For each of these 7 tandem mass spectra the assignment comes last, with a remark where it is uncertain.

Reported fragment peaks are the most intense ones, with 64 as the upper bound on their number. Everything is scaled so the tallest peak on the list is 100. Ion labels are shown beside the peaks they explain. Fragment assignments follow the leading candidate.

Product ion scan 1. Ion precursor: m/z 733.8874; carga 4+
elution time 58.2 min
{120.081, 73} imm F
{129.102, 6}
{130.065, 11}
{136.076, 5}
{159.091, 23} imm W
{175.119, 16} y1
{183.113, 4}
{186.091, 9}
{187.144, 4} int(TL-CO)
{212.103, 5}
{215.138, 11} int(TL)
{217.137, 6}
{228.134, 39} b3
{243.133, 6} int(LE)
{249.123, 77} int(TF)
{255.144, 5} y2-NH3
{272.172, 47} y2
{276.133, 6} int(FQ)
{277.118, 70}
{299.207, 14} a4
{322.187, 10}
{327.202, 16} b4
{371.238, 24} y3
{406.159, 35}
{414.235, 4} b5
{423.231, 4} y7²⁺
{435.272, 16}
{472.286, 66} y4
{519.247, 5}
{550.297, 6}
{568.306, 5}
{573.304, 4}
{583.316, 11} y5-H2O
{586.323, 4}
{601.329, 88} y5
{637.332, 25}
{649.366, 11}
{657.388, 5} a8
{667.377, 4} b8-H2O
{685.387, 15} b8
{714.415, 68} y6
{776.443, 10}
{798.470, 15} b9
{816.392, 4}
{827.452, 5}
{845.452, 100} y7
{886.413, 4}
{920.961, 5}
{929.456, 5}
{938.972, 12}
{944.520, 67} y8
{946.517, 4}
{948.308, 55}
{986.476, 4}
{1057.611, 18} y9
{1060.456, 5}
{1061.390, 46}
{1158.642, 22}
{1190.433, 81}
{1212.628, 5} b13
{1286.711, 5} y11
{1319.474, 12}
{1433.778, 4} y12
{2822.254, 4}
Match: AGVVSTGLIQNGDWTFQTLVMLETVPR
Match probability: 0.99
Chemical formula: C131H210N34O40S; Precursor mass error: +1.4 ppm

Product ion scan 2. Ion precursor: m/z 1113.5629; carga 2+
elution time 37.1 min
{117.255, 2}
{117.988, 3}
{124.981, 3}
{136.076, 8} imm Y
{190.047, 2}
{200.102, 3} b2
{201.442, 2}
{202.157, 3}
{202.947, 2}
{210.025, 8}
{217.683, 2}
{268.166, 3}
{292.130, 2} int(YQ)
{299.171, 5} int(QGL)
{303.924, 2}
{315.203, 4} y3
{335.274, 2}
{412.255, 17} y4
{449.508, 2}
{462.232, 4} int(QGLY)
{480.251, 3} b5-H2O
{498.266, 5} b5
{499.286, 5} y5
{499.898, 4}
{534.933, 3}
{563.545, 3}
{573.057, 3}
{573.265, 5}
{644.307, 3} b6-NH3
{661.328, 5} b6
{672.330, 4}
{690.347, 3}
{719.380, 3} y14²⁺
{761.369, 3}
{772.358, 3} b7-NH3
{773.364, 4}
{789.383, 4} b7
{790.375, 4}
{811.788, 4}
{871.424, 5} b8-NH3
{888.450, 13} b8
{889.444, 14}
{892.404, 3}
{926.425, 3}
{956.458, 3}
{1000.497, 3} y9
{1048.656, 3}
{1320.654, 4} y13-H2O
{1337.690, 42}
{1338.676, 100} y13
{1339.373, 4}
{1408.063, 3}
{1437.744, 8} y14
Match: AQQGLYQVPGPSPQFQ(deam)SPPAK
Match probability: 0.50
Not ruled out: AQQGLYQVPGPSPQ(deam)FQSPPAK (0.40)
The doubt is over which residue is modified.
Protein's organism: Homo sapiens

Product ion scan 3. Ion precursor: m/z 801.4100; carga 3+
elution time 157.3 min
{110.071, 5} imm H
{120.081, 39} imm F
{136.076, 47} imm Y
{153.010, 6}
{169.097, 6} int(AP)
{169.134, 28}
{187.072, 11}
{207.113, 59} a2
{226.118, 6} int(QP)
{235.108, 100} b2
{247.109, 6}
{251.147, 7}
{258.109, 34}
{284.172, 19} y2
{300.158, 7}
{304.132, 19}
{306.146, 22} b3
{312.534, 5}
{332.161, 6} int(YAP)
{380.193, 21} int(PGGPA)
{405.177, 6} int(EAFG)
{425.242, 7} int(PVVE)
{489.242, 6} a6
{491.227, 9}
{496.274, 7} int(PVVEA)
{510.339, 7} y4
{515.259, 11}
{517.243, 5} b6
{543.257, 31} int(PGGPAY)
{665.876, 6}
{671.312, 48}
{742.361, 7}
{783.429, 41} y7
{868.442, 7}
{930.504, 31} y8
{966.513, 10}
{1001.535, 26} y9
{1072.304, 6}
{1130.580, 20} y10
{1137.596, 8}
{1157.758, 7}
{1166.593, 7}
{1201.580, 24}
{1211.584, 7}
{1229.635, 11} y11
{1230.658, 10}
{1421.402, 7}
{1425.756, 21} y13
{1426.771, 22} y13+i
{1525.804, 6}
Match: AYAPGGPAYQPVVEAFGTDILHK as its M+1 isotope
Match probability: 0.85
Chemical formula: C112H165N27O32; Protein's organism: Homo sapiens

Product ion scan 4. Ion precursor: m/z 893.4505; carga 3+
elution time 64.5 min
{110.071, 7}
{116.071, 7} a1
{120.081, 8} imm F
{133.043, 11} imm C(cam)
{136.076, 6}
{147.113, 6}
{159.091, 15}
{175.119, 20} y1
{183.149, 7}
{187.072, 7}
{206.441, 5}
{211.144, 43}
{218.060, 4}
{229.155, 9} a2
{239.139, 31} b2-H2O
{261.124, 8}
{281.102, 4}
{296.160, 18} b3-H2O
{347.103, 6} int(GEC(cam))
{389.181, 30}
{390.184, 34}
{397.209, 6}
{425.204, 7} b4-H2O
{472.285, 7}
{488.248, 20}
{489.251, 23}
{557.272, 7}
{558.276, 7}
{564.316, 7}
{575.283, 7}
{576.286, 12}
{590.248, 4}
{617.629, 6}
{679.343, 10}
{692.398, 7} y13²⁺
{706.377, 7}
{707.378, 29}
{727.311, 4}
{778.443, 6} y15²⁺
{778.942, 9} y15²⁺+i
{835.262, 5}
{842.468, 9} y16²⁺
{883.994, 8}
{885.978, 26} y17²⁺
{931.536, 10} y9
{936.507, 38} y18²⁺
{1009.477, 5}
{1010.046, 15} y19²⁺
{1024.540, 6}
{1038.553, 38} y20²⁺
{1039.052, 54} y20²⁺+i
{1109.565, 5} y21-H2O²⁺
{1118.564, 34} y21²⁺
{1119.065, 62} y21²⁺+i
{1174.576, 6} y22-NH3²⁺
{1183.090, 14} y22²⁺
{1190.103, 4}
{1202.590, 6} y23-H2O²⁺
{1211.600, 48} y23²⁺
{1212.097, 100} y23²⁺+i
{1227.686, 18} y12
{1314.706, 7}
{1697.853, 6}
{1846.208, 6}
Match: (ac)-TLGEC(cam)GFTSQTARPQAPATVGLAFR
Match probability: 0.99
Chemical formula: C116H184N34O37S; Precursor mass error: +0.5 ppm; Protein's organism: Homo sapiens

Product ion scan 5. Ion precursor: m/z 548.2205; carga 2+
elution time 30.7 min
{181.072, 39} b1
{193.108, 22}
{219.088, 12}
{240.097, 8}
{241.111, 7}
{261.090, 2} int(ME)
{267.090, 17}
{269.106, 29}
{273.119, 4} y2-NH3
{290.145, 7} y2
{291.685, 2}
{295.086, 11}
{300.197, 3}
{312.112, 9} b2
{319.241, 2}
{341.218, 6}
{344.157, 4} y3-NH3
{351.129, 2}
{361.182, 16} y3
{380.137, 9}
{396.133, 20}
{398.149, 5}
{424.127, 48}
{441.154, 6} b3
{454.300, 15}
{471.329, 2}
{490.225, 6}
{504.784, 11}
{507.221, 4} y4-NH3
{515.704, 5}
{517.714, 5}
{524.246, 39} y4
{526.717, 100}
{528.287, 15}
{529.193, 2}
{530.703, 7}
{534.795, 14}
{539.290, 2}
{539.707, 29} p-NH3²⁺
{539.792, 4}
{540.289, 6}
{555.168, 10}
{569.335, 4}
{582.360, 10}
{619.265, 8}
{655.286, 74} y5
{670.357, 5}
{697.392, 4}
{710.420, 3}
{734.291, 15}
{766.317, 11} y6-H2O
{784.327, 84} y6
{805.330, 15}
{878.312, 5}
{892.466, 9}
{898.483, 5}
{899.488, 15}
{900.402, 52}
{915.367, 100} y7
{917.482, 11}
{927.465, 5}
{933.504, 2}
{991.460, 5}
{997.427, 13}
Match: (carb)-HMEMYADR
Match probability: 0.99
Chemical formula: C44H66N14O15S2; Precursor mass error: -0.8 ppm; Protein's organism: Homo sapiens

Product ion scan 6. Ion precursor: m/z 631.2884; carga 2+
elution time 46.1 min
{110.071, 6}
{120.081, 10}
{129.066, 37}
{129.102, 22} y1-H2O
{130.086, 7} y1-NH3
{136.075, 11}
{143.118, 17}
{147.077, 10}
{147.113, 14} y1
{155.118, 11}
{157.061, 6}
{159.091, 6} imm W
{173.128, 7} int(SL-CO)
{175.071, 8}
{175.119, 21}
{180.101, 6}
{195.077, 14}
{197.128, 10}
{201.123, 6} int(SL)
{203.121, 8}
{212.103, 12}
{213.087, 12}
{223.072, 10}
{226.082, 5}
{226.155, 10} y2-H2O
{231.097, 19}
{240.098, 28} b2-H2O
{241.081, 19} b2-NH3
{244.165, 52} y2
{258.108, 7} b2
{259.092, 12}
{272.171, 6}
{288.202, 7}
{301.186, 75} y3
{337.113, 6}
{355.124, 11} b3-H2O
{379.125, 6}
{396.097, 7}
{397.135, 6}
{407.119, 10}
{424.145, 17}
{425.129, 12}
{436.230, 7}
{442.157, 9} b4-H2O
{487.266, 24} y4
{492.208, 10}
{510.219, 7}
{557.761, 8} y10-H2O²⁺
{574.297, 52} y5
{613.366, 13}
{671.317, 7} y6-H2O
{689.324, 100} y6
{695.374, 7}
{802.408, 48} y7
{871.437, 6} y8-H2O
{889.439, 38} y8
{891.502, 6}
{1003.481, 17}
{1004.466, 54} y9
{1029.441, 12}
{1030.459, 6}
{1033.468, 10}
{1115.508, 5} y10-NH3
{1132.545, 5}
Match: EQN(deam)SLDSWGPK
Match probability: 0.95
Chemical formula: C54H80N14O21; Precursor mass error: +0.0 ppm; Protein's organism: Homo sapiens

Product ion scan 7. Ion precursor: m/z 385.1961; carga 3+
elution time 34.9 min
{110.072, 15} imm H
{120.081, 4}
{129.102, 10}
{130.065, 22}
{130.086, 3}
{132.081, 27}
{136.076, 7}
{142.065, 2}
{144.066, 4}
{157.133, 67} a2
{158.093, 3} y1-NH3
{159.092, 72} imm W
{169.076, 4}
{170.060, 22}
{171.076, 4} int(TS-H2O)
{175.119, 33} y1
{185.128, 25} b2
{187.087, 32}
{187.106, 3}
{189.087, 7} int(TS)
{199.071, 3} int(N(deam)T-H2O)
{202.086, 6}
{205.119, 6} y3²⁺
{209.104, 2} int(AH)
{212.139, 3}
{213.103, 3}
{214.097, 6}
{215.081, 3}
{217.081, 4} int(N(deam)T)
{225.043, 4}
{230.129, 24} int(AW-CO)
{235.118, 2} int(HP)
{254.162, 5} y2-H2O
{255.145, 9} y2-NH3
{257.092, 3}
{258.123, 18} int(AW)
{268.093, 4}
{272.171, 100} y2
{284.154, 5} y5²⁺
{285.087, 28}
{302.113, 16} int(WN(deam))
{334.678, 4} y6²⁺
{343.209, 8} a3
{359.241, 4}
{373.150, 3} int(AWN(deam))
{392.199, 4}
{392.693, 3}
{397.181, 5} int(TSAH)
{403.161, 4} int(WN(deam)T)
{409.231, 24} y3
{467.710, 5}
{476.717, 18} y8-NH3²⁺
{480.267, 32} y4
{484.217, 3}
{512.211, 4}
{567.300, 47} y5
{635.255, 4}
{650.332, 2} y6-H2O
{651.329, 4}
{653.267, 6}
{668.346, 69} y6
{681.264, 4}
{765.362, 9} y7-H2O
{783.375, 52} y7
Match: LAWN(deam)TSAHPR
Match probability: 0.99
Chemical formula: C51H76N16O15; Precursor mass error: -1.0 ppm; Protein's organism: Homo sapiens

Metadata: Biological source: Homo sapiens. Digestion protease: trypsin. The peptide ions were fragmented by HCD.